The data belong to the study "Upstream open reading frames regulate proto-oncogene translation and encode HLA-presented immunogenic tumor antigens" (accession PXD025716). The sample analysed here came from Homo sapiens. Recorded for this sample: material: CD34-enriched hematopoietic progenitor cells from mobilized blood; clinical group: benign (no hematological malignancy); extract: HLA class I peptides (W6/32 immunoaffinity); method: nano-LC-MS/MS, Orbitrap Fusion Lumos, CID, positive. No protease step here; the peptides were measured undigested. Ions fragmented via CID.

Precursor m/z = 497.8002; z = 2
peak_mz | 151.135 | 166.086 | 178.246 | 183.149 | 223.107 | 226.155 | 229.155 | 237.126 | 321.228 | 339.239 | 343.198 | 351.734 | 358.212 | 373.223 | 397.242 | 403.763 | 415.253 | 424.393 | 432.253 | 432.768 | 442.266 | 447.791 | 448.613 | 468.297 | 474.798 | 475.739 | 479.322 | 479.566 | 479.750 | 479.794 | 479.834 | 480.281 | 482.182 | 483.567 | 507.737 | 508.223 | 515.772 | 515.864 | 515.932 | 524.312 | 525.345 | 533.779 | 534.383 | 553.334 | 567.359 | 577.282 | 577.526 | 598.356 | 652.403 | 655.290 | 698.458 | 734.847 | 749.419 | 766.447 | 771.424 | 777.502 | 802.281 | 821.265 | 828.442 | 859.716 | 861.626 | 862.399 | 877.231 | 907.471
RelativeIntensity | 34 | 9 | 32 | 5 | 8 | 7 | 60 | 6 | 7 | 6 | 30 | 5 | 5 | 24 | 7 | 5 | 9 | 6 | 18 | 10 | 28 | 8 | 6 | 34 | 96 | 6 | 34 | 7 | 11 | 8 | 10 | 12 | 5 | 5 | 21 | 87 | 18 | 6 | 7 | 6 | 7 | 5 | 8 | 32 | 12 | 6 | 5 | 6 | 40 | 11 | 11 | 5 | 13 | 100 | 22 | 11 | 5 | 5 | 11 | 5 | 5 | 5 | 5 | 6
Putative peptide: IPSVGVVNPI - high, 90%
Precursor mass error: -0.0 ppm; Matched intensity: 31%; Cleavages seen: 4 of 9; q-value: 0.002; Order taken from the database: I1-V4, G5-V6, P9-I10
Peak annotations:
  183.149 a2
  229.155 y2
  343.198 y3
  397.242 b4
  442.266 y4
  524.312 y5-NH3
  553.334 b6
  598.356 y6
  652.403 b7
  749.419 b8-NH3
  766.447 b8
Probable co-eluting peptide: KPLFPGMGF, charge 2, m/z 497.27; its peaks: y1 166.086, y2 223.107, b2 226.155, b3 339.239, y5 508.223, y6 655.290, b7 771.424, b8 828.442